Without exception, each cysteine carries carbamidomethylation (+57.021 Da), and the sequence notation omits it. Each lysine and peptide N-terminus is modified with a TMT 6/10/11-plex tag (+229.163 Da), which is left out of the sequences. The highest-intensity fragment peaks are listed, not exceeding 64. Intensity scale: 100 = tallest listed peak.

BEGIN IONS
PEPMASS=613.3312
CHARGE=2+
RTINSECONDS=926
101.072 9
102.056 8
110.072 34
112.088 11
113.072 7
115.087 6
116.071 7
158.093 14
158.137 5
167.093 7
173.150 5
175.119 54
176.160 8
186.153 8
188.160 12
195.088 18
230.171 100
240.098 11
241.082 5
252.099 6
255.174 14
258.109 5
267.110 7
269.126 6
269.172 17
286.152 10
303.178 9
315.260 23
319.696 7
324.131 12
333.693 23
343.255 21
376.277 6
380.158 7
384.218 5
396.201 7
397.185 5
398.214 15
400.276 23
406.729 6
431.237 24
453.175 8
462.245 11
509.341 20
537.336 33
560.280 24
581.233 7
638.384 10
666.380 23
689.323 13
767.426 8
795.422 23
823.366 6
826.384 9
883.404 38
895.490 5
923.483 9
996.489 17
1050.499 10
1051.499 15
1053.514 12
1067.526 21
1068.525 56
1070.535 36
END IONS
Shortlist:
1) LGHEEQQR, probability 99%
Modifications: only the fixed ones
Mass error: +5.3 ppm
Matched intensity: 67%
Cleavages seen: 7 of 7
From protein: Reticulocalbin-2 (Rcn2, Q8BP92)
Species: Mus musculus
Measured neutral mass: 1224.648 Da
Order taken from the database: none
Fragment assignments: {"y1": 175.119, "y2": 303.178, "y3": 431.237, "y4": 560.280, "y5": 689.323, "y6": 826.384, "y7": 883.404, "b1": 343.255, "b2": 400.276, "b3": 537.336, "b4": 666.380, "b4 2+": 333.693, "b5": 795.422, "b5 2+": 398.214, "b6": 923.483, "b6 2+": 462.245, "y1-NH3": 158.093, "y2-NH3": 286.152, "a1": 315.260, "a3": 509.341, "a4": 638.384, "a5": 767.426, "a6": 895.490, "int(GH-CO)": 167.093, "int(GH)": 195.088, "int(EQ-H2O)": 240.098, "int(EQ)": 258.109, "int(HE)": 267.110, "int(GHE)": 324.131, "int(GHEE)": 453.175, "imm. Q": 101.072, "imm. E": 102.056, "imm. H": 110.072, "imm. R-NH3": 112.088, "whole tag": 230.171}

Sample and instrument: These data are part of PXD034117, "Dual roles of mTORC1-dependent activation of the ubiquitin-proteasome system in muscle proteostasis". Biological source: Mus musculus. Protease for the digest: trypsin. Analysis was carried out on Q Exactive HF.